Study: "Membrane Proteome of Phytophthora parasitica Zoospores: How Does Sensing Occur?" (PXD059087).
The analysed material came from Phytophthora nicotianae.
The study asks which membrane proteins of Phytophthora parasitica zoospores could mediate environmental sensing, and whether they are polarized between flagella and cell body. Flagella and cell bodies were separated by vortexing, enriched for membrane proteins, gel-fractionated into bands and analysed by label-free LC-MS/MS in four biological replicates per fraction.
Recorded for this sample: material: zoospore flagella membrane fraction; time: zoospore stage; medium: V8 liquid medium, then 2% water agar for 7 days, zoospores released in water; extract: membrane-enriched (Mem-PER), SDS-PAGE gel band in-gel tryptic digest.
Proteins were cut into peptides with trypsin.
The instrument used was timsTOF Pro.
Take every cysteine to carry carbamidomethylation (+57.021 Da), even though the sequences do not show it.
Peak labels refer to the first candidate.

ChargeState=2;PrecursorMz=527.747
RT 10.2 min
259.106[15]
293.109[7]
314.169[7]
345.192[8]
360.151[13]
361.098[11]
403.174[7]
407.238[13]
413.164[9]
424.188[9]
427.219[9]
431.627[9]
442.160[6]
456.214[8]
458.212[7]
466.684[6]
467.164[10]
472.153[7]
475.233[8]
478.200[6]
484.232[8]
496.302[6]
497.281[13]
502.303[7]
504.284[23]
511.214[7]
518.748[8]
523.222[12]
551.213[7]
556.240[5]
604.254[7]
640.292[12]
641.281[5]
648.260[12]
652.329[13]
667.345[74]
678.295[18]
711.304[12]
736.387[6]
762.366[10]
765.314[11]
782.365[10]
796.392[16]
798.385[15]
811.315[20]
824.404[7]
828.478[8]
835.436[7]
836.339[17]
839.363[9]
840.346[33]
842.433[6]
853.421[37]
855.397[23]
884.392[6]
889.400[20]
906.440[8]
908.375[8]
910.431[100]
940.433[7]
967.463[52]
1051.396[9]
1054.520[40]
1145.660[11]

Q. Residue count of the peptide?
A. Residues: 10.

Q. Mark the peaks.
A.
mz,ion
259.106,b4
424.188,internal-YPY
475.233,y9-H2O²⁺
484.232,y9²⁺
504.284,y4
518.748,prec-H2O²⁺
551.213,b6
648.260,b7
667.345,y5
796.392,y6
811.315,b8
853.421,y7
908.375,b9
910.431,y8
967.463,y9

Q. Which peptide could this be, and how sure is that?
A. SGGGEYPYPK
Confidence: firm

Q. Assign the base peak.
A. Peak at m/z 910.431, assigned y8: the last 8 residues (GGEYPYPK), charge 1+.

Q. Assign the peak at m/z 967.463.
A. m/z 967.463 = y9; the last 9 residues (GGGEYPYPK), charge 1+.

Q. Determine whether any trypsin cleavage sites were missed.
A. Count: 0.